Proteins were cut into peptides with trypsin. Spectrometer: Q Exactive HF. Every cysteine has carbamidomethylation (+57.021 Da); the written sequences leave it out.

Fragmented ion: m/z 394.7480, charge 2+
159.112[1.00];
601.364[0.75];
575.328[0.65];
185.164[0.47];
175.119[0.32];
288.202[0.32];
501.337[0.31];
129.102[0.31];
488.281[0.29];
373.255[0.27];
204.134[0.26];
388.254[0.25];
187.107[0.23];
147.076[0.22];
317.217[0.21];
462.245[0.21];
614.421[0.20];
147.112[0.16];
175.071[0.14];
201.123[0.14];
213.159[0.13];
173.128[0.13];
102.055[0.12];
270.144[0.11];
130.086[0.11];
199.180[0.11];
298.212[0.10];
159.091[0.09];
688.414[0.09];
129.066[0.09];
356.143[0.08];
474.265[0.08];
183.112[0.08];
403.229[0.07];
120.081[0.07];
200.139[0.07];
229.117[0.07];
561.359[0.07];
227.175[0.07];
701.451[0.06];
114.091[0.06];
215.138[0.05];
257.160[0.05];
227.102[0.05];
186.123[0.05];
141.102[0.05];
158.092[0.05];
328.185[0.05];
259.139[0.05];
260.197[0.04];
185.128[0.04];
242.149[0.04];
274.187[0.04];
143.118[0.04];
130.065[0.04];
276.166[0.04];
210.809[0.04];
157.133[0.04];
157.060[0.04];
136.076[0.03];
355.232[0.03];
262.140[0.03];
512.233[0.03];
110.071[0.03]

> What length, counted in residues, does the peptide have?
Peptide length = 8 residues.

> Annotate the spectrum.
129.102	y1-H2O
130.086	y1-NH3
147.076	a2
147.112	y1
157.060	b2-H2O
175.071	b2
186.123	y2-H2O
187.107	y2-NH3
204.134	y2
242.149	internal ALG
270.144	b3-H2O
298.212	internal LLA
317.217	y3
355.232	internal LALG
388.254	y4
501.337	y5
614.421	y6
701.451	y7

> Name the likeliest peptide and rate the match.
SSLLALGK
Confidence: firm